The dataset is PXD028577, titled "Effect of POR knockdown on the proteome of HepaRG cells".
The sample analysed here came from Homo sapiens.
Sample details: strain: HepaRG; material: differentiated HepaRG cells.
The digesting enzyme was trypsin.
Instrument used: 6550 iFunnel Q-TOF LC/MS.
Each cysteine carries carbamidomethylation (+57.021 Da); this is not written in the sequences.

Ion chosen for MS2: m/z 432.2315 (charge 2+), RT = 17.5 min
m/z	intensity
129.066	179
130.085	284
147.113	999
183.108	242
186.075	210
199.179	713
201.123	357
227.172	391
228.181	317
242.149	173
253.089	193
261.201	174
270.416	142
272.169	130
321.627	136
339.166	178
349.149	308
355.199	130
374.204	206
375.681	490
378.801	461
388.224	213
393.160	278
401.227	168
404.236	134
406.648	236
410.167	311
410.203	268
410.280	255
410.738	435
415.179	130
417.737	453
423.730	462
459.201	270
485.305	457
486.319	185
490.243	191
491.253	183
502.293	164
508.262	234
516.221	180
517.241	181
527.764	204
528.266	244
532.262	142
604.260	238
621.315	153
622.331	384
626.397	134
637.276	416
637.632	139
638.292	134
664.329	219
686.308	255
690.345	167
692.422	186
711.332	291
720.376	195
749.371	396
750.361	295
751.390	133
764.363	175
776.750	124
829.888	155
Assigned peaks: 130.085 y1-NH3 | 147.113 y1 | 199.179 a2 | 227.172 b2 | 374.204 b3 | 375.681 y6++ | 490.243 y4 | 604.260 b5 | 637.276 y5 | 750.361 y6
Peptide: LLM[Oxidation]DDLK
Chance of being right: 99%
Not ruled out: none close
Modified residues: oxidation on M3 | Formula: C37H66N8O13S | Precursor error: +1.7 ppm | Matched intensity: 25% | Cleavages seen: 5 of 6 | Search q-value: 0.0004 | Protein's organism: Homo sapiens | Neutral mass: 862.448 Da | Stretches of unproven order: none